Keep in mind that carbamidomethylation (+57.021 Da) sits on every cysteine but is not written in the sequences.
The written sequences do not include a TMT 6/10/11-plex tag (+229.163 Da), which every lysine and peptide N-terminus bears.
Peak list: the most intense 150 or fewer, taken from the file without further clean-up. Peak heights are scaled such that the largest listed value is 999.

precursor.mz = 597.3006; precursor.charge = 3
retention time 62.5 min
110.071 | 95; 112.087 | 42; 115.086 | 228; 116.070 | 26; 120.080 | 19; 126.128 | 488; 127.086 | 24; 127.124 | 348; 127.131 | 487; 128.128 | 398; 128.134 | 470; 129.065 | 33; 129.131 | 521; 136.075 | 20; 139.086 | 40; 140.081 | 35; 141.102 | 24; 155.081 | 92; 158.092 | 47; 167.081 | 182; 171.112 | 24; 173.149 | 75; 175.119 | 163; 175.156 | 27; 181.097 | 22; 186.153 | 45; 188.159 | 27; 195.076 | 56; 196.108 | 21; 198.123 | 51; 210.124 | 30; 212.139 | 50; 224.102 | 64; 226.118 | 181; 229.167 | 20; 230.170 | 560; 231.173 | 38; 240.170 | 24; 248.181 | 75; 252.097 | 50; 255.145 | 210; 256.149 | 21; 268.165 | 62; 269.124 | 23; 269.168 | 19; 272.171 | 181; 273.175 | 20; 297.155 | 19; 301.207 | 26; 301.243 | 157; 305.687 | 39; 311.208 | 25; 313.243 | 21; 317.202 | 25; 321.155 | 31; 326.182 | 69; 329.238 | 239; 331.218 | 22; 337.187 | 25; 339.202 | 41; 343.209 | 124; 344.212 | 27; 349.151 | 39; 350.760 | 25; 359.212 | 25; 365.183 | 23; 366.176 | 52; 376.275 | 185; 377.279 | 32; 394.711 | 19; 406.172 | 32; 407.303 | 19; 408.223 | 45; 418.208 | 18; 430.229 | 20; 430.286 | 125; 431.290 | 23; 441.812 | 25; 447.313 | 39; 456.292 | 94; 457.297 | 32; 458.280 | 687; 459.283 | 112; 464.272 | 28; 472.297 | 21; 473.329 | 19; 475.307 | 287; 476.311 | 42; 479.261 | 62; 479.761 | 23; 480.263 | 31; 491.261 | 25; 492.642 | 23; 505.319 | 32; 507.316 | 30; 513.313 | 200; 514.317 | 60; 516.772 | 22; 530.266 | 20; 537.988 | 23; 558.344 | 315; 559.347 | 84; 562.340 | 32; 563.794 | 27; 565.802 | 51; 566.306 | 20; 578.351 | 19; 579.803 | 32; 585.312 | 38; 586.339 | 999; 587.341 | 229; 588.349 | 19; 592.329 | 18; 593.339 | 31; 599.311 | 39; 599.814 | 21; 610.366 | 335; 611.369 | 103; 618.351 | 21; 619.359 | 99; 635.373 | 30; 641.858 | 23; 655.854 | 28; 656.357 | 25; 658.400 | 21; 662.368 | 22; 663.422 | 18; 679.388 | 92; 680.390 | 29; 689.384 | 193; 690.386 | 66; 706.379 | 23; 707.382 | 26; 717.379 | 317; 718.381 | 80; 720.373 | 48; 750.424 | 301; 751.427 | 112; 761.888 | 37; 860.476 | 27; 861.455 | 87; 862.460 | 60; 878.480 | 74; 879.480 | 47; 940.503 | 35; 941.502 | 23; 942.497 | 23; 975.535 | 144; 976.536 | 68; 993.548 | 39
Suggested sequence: VEQMPQAS(ph)PGLAPR
Confidence in the match: 99%
Calculated mass: 1788.8797 Da
Error: +0.2 ppm
Intensity explained: 73%
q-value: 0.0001
Peak assignments: 175.119 is y1 | 272.171 is y2 | 343.209 is y3 | 456.292 is y4 | 513.313 is y5 | 610.366 is y6 | 305.687 is y6++ | 329.238 is b1 | 458.280 is b2 | 586.339 is b3 | 717.379 is b4 | 158.092 is y1-NH3 | 255.145 is y2-NH3 | 326.182 is y3-NH3 | 593.339 is y6-NH3 | 679.388 is y7-H3PO4 | 750.424 is y8-H3PO4 | 878.480 is y9-H3PO4 | 975.535 is y10-H3PO4 | 301.243 is a1 | 430.286 is a2 | 558.344 is a3 | 689.384 is a4 | 127.086 is int(PG-CO) | 155.081 is int(PG) | 171.112 is int(GL) | 198.123 is int(PQ-CO) | 226.118 is int(PQ) | 268.165 is int(PGL) | 297.155 is int(PQA) | 339.202 is int(PGLA) | 112.087 is imm R-NH3 | 230.170 is cleaved tag | 126.128 is reporter | 127.124 is reporter | 127.131 is reporter | 128.128 is reporter | 128.134 is reporter | 129.131 is reporter | 231.173 is cleaved tag iso1 | 256.149 is y2-NH3 iso1 | 269.168 is int(PGL) iso1 | 273.175 is y2 iso1 | 344.212 is y3 iso1 | 431.290 is a2 iso1 | 457.297 is y4 iso1 | 459.283 is b2 iso1 | 514.317 is y5 iso1 | 559.347 is a3 iso1 | 587.341 is b3 iso1 | 588.349 is b3 iso2 | 611.369 is y6 iso1 | 680.390 is y7-H3PO4 iso1 | 690.386 is a4 iso1 | 718.381 is b4 iso1 | 751.427 is y8-H3PO4 iso1 | 879.480 is y9-H3PO4 iso1 | 976.536 is y10-H3PO4 iso1

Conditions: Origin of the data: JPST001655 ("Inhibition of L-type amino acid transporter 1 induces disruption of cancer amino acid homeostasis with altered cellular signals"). The material is from Homo sapiens. Recorded for this sample: material: biliary tract cancer cells; strain: KKU-100; time: 15 min; extract: Fe(III)-IMAC phosphopeptide enrichment. Proteolysis: trypsin. The mass spectrometer used for acquisition was Q Exactive.